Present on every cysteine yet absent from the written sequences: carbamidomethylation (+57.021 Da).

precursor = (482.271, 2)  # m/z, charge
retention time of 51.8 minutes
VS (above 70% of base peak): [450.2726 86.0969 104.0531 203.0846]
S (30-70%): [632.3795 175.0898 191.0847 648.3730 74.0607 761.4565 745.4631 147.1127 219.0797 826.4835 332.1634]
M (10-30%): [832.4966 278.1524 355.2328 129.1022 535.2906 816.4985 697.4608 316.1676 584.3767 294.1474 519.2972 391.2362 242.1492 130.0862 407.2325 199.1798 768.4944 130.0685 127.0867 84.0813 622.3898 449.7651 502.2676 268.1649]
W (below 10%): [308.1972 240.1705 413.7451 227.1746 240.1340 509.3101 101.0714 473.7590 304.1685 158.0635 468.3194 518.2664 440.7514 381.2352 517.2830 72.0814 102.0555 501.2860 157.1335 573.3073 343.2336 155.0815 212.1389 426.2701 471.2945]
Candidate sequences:
  M(ox)AILQIMK	80%
  MAILQIM(ox)K	20%
Protein's organism: Homo sapiens
What each peak is (top candidate):
imm K-NH3: 84.0813
imm L/I: 86.0969
imm Q: 101.0714
imm M: 104.0531
y1-H2O: 129.1022
y1-NH3: 130.0862
y1: 147.1127
b2-CH4SO: 155.0815
a2: 191.0847
IL-CO internal: 199.1798
b2: 219.0797
IL internal: 227.1746
LQ internal: 242.1492
b3-CH4SO: 268.1649
y2: 278.1524
a3: 304.1685
b3: 332.1634
ILQ internal: 355.2328
y3: 391.2362
AILQ internal: 426.2701
parent-CH4SO 2+: 450.2726
ILQI internal: 468.3194
parent-NH3 2+: 473.7590
y4-H2O: 501.2860
y4-NH3: 502.2676
b5-CH4SO: 509.3101
y4: 519.2972
b5: 573.3073
b6-CH4SO: 622.3898
y5: 632.3795
y6: 745.4631
y7: 816.4985

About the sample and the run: Organism(s): Homo sapiens. Conditions of this sample: strain: HEK293T; material: cells; genotype: FLAG-KAP1 overexpression. Enzyme: trypsin. Fragmentation by HCD; spectra measured on Q Exactive.